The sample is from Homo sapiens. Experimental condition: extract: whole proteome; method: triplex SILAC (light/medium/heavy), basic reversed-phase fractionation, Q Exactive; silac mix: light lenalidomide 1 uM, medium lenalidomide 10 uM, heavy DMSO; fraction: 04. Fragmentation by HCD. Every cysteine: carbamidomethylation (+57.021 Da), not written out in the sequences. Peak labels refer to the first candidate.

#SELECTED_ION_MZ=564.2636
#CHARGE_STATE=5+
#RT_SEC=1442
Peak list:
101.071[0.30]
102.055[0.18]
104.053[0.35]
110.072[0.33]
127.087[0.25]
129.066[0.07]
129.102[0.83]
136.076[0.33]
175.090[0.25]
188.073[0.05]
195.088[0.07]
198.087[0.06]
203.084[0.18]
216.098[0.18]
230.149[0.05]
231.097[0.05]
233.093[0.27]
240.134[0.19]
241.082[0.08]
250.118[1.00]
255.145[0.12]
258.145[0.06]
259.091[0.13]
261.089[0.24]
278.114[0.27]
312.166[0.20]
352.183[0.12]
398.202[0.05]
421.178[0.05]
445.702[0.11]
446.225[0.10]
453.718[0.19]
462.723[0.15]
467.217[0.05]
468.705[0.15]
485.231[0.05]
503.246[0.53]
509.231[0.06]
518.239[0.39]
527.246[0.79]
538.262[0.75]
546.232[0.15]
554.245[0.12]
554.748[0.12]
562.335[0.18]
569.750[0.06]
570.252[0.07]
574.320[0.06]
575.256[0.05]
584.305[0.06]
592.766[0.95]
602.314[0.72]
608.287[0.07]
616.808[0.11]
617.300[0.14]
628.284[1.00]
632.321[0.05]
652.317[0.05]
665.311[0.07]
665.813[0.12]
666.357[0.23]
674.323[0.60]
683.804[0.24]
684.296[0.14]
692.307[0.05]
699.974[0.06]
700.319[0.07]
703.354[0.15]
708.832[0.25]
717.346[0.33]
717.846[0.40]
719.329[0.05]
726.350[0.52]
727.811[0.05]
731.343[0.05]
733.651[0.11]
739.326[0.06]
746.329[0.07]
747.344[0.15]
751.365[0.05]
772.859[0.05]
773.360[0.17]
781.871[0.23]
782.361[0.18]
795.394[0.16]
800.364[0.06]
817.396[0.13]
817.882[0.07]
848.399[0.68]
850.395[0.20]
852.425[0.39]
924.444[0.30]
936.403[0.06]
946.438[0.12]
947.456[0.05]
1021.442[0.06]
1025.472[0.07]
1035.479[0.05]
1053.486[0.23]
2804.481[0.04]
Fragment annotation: 255.145 y2; 312.166 y3; 538.262 y5; 666.357 y6; 795.394 y7; 398.202 y7^2; 924.444 y8; 462.723 y8^2; 1053.486 y9; 527.246 y9^2; 592.766 y10^2; 628.284 y11^2; 692.307 y12^2; 739.326 y20^3; 230.149 b2; 446.225 b4; 503.246 b5; 602.314 b6; 703.354 b7; 352.183 b7^2; 817.396 b8; 946.438 b9; 616.808 b12^2; 674.323 b13^2; 717.846 b14^2; 781.871 b15^2; 453.718 y8-18^2; 1035.479 y9-18; 518.239 y9-18^2; 683.804 y12-17^2; 485.231 b5-18; 584.305 b6-18; 608.287 b12-17^2; 665.311 b13-18^2; 665.813 b13-17^2; 708.832 b14-18^2; 772.859 b15-18^2; 773.360 b15-17^2; 574.320 a6; 175.090 internal-AM-28; 195.088 internal-GH; 198.087 internal-TN-18; 203.084 internal-AM; 216.098 internal-TN; 231.097 internal-EE-28; 233.093 internal-ME-28; 240.134 internal-EK-18; 241.082 internal-EE-18; 258.145 internal-EK; 259.091 internal-EE; 261.089 internal-ME; 101.071 immonium Q; 102.055 immonium E; 104.053 immonium M; 110.072 immonium H
Putative IDs:
1. KTSEGVTNEKGTDSQAMEEEKPEGHV (prob. 99%)
Modifications: none | Theoretical neutral mass: 2816.2770 Da | Backbone bonds with an ion: 19 of 25 | Measured neutral mass: 2816.282 Da